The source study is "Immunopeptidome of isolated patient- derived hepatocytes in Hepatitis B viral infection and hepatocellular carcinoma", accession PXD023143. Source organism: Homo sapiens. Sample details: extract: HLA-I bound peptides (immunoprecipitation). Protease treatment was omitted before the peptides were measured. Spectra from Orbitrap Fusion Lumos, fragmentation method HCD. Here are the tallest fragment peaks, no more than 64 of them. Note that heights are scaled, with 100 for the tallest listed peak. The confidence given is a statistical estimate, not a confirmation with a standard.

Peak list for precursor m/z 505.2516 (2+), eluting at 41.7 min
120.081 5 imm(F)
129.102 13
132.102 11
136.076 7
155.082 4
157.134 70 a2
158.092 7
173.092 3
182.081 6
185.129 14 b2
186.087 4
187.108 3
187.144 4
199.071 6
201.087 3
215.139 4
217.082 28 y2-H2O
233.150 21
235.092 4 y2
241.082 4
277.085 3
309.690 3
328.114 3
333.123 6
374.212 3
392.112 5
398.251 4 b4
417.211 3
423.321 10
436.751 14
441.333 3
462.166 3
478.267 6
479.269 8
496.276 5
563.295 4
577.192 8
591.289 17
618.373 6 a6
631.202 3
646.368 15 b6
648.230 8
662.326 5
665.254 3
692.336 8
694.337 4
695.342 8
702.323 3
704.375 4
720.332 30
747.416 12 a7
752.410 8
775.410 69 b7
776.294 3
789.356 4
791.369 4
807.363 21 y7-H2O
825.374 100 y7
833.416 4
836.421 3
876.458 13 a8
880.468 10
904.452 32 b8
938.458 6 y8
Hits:
1. AIGRTFEES, 0.99
Elemental formula: C43H68N12O16; Monoisotopic mass: 1008.4876 Da; Protein match: Carbamoyl-phosphate synthase [ammonia], mitochondrial (CPS1, P31327); Location: 800-808; Measured neutral mass: 1008.489 Da; Order not fixed by the main ion series: G3-R4, T5-F6
Another precursor seems to contribute: NAM[Oxidation]EDAQTL, charge 2, m/z 504.72; its peaks: y1 132.102, b2 186.087, y2 233.150, b3 333.123, b4 462.166, b5 577.192, b6 648.230